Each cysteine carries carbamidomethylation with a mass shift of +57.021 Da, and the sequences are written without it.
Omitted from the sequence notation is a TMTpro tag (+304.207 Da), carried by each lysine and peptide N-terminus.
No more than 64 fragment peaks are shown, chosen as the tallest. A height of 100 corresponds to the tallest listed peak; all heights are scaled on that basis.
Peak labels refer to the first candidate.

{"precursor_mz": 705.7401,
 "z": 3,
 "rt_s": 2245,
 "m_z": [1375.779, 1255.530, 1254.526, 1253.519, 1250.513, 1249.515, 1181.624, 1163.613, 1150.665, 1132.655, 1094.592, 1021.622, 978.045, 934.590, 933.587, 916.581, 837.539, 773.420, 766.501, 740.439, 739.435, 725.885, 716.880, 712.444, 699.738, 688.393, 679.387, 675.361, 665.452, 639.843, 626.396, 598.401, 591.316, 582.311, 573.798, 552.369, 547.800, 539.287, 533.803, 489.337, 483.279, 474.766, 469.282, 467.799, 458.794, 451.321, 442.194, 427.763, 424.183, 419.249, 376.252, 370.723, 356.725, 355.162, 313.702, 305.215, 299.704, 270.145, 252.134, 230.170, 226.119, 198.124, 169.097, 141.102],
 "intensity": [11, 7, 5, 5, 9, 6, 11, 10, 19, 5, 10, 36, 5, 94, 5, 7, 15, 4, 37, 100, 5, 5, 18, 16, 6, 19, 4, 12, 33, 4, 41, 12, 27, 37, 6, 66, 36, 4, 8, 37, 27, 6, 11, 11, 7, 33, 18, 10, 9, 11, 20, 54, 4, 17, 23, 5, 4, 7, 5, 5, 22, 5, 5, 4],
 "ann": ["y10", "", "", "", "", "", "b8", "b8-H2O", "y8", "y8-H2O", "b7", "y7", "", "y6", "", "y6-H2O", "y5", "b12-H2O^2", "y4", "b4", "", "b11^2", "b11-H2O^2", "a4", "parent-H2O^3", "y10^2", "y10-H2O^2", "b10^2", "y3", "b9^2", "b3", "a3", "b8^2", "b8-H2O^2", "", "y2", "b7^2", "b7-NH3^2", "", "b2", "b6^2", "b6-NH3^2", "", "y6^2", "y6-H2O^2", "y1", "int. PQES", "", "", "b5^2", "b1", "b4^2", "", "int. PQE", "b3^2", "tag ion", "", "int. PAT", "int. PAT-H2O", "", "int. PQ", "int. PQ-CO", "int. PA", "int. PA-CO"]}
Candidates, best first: {"ALHNPQESPATLTK": "99%"}
PTMs: only the fixed ones | Chemical formula: C81[13C]14H157N21[15N]4O28 | Calculated monoisotopic mass: 2114.1981 Da | Error: +0.2 ppm | Share of listed intensity explained: 91% | Bond coverage: 13 of 13 | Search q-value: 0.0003 | Source protein: Reticulon-4 (Rtn4, Q99P72) | Organism: Mus musculus | Precursor neutral mass: 2114.198 Da | Specificity: one end was not made by the enzyme | Order not fixed by the main ion series: none

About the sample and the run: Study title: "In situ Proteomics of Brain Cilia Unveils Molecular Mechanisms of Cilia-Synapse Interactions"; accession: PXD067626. The sample was taken from Mus musculus. Recorded for this sample: extract: streptavidin-enriched biotinylated proteins; fraction: fraction 6. Proteins were subjected to digestion with trypsin. Frag. method: HCD.